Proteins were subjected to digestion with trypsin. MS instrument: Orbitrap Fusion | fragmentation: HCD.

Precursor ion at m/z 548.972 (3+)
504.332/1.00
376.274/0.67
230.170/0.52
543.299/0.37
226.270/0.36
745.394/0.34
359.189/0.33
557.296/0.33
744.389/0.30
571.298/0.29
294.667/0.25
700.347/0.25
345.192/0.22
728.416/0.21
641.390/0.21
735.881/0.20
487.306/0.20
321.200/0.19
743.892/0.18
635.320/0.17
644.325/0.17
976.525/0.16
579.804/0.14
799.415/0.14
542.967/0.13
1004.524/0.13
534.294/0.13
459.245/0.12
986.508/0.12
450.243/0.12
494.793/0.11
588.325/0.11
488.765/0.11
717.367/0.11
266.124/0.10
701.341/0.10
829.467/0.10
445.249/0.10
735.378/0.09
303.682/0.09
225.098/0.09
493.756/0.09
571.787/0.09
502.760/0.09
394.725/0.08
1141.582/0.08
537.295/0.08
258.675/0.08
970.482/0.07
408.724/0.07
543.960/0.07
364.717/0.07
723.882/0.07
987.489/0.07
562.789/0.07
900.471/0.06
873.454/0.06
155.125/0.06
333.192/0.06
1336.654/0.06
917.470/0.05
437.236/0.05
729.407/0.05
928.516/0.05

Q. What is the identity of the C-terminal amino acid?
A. Lysine [K].

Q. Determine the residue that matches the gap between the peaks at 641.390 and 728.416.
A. The spacing of 87.026 matches serine (S), whose residue mass is 87.032.

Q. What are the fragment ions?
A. 376.274 is y1 +K[+229.1629], 504.332 is y2 +Q, 641.390 is y3 +H, 321.200 is y3^2+, 728.416 is y4 +S, 364.717 is y4^2+, 829.467 is y5 +T, 588.325 is b3 +[+229.1629]-SRD, 294.667 is b3^2+, 717.367 is b4 +E, 359.189 is b4^2+, 408.724 is b5^2+ +V, 917.470 is b6 +T, 459.245 is b6^2+, 1004.524 is b7 +S, 502.760 is b7^2+, 1141.582 is b8 +H, 571.298 is b8^2+, 635.320 is b9^2+ +Q, 487.306 is y2-NH3, 700.347 is b4-NH3, 799.415 is b5-NH3, 900.471 is b6-NH3, 450.243 is b6-H2O^2+, 986.508 is b7-H2O, 987.489 is b7-NH3, 493.756 is b7-H2O^2+, 976.525 is a7, 542.967 is precursor-H2O^3+, 543.299 is precursor-NH3^3+, 225.098 is int(SH), 266.124 is int(HQ), 230.170 is intact tag

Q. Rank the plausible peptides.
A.
  [+229.1629]-SRDEVTSHQK[+229.1629] (99%)

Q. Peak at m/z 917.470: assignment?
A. You are looking at b6 at m/z 917.470, which corresponds to the first 6 residues (SRDEVT), charge 1+.